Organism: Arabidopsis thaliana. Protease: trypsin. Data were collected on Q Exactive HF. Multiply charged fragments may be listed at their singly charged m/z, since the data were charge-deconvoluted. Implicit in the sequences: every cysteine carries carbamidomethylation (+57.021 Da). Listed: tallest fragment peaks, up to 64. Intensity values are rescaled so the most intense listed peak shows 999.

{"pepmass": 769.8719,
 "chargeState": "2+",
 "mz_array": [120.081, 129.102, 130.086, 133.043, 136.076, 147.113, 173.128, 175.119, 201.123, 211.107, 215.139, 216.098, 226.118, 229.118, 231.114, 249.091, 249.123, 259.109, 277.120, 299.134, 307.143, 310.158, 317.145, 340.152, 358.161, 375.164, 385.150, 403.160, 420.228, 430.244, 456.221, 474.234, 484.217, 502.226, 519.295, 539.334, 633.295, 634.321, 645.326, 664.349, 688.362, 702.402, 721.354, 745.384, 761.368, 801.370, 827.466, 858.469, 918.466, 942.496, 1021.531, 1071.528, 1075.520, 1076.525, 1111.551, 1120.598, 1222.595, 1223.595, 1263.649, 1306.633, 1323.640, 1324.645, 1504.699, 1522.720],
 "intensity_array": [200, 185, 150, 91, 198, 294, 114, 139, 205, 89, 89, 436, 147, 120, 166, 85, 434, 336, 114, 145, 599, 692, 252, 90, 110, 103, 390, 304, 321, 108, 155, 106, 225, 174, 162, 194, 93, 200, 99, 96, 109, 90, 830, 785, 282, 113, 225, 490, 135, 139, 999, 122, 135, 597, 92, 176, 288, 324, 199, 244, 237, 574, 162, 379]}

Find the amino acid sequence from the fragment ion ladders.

The 2+ precursor ion, m/z 769.8719, has neutral mass 1537.729 Da.

The y series goes from the C-terminus, and its starting value is water plus a proton (19.018):
y1 147.113: +128.095 = K
y2 307.143: +160.030 = C(+57.02)
y3 420.228: +113.085 = L/I
y4 519.295: +99.067 = V
y5 634.321: +115.026 = D
y6 721.354: +87.033 = S
y7 1075.520: +354.166 = K(+226.08)
y8 1222.595: +147.075 = F
y9 1323.640: +101.045 = T
From the final y ion to the whole peptide (MH+): 215.10 = perhaps N + T, or Q + S (order unknown)

The b ions, taken from the N-terminus, build up from a proton (1.007):
b2 216.098: +215.091 = perhaps N + T, or Q + S (order unknown)
b3 317.145: +101.047 = T

Combined: [215.091 Da]TFK[Biotin]SDVLCK. These steps give only the mass of each gap. L = Leu or Ile.

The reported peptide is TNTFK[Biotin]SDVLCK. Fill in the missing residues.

Gap 215.091 -> TN (215.091)
Peptide mass: 1537.727 Da (calculated).

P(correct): 0.90
Peaks accounted for: y6 at 721.354; y2 at 307.143; b2 at 216.098; y8 13C at 1223.595; y3 at 420.228; y1 at 147.113; y8 at 1222.595; b3 at 317.145; y9 at 1323.640; immonium F at 120.081; y5 at 634.321; y1-H2O at 129.102; y4 at 519.295; y1-NH3 at 130.086; b3-H2O at 299.134; y7 at 1075.520; immonium C(cam) at 133.043